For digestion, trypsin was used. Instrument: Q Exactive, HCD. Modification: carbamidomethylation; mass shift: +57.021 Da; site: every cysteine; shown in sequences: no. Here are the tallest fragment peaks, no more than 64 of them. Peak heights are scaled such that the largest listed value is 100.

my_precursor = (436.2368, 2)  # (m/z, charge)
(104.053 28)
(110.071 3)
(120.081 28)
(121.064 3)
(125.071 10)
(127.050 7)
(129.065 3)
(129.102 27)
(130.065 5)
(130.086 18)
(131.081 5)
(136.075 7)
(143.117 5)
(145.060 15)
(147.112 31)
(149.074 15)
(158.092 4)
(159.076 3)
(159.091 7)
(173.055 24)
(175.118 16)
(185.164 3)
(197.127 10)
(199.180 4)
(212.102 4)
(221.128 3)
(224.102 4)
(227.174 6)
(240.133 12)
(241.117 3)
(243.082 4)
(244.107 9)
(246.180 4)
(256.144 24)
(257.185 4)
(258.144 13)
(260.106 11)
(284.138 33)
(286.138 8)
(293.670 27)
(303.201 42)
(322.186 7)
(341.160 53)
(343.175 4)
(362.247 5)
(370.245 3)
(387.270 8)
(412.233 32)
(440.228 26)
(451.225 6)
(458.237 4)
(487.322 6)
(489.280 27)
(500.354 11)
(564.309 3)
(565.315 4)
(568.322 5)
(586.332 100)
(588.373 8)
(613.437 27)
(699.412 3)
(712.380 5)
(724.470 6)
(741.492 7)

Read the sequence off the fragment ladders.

The uncharged mass of the precursor at m/z 436.2368 (2+) is 870.459 Da.

y ladder from the C-terminus, baseline water + proton = 19.018:
y1 147.112: +128.094 = K
y2 246.180: +99.068 = V
y3 303.201: +57.021 = G
y4 489.280: +186.079 = W
y5 586.332: +97.052 = P
y6 699.412: +113.080 = L/I
From: last y ion; to: whole peptide (MH+); difference: 172.05 = a gap, perhaps D + G

b series, reading in from the N-terminus, initial value a proton (1.007):
b2 173.055: +172.048 = a gap, perhaps D + G
b3 286.138: +113.083 = L/I

What the steps support is <gap 172.048>LPWGVK; they leave the rest open. Leu and Ile weigh the same, so both are written L.

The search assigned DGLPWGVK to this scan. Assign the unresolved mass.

172.048: DG, 172.048 by calculation
Calculated mass 870.460 Da; observed 870.459 Da.

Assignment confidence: very high, 99%
Peak labels:
586.332  y5
341.160  internal-PWG
303.201  y3
147.112  y1
489.280  y4
293.670  y5(2+)
129.102  y1-H2O
440.228  internal-PWGV
173.055  b2
130.086  y1-NH3
145.060  a2
258.144  a3
286.138  b3
159.091  W immonium
246.180  y2
343.175  internal-WGV
699.412  y6